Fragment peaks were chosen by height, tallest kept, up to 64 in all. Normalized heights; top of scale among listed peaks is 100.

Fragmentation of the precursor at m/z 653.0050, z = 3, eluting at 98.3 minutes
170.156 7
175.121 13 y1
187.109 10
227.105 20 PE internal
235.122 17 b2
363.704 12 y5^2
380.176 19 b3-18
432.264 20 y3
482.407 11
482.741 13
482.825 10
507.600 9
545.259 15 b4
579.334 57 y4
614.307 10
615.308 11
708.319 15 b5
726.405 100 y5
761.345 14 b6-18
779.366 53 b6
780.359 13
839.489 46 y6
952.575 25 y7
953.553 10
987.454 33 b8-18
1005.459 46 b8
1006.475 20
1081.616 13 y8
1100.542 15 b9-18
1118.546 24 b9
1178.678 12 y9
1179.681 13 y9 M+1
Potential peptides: {"HPYFYAPELLFFAK(cm)R": "75%"}
Precursor neutral mass: 1955.993 Da

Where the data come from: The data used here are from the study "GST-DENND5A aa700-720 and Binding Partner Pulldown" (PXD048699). Sampled organism(s): Rattus norvegicus. Proteins were digested with trypsin. Analysis was carried out on Orbitrap Fusion.